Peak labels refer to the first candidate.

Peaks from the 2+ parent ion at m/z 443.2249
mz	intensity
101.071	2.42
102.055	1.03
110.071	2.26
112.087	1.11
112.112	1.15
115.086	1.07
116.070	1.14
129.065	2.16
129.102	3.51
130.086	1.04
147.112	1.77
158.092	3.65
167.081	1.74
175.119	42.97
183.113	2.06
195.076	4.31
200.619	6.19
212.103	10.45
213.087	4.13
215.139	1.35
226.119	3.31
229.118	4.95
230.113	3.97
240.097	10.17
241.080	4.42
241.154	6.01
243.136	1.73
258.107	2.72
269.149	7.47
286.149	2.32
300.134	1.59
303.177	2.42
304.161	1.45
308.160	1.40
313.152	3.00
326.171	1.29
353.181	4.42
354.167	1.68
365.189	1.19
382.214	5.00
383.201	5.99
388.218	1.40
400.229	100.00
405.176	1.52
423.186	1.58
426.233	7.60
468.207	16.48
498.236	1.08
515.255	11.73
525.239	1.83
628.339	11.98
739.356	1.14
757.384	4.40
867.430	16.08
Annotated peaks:
ion	m/z
y1+	175.119
y2+	303.177
y3+	400.229
y4+	515.255
y5+	628.339
y6+	757.384
b2+	258.107
y1-NH3+	158.092
y2-NH3+	286.149
y3-NH3+	383.201
b2-H2O+	240.097
b2-NH3+	241.080
b3-H2O+	353.181
b3-NH3+	354.167
b4-H2O+	468.207
a1+	101.071
a2+	230.113
internal DP	213.087
internal PQ	226.119
internal LD	229.118
internal LDP	326.171
immonium E	102.055
immonium R-NH3	112.087
Peptide: QELDPQR, probability 0.99
Matched intensity: 71%; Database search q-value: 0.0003; Observed mass: 884.435 Da

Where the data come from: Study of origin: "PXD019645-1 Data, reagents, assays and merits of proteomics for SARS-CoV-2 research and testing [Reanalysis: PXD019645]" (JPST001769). Proteolysis: trypsin. Measurements were performed with Orbitrap Fusion Lumos as the instrument.